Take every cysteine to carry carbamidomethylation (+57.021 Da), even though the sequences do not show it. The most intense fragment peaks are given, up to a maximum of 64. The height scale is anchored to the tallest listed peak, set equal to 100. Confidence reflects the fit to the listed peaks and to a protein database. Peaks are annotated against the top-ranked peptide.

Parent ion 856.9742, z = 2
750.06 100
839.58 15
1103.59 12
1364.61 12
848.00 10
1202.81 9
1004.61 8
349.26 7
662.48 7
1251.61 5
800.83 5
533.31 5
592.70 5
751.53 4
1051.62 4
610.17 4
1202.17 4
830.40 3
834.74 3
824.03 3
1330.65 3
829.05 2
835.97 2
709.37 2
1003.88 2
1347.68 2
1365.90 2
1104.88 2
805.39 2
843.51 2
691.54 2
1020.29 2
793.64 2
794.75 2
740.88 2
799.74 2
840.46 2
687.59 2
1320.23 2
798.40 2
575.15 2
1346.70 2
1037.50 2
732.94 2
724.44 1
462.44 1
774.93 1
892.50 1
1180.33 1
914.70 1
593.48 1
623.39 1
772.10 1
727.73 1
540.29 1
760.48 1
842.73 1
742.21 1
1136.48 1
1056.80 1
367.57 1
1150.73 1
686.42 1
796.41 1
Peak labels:
y3: 349.26
y5: 533.31
b6: 610.17
y6: 662.48
b7-H2O: 691.54
b7: 709.37
y14 2+: 750.06
p-H2O 2+: 848.00
y9: 1004.61
b10: 1051.62
y10: 1103.59
y11: 1202.81
b12: 1251.61
y12: 1330.65
b13-NH3: 1347.68
b13: 1364.61
Top hit: ITPAQVVDNIEALTTK, 99%
Mods: none
Formula: C75H129N19O26
Monoisotopic mass: 1711.9356 Da
Share of listed intensity explained: 64%
Bond coverage: 9 of 15
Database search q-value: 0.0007

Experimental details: This one is from Verticillium longisporum. Recorded for this sample: strain: Vl43; material: culture supernatant (exoproteome); medium: simulated xylem medium; time: 4 days in test medium after 4 days pre-culture. Digestion protease: trypsin. MS/MS on LTQ Orbitrap Velos, fragmentation by CID. Fragment m/z values are accurate only to about 0.5.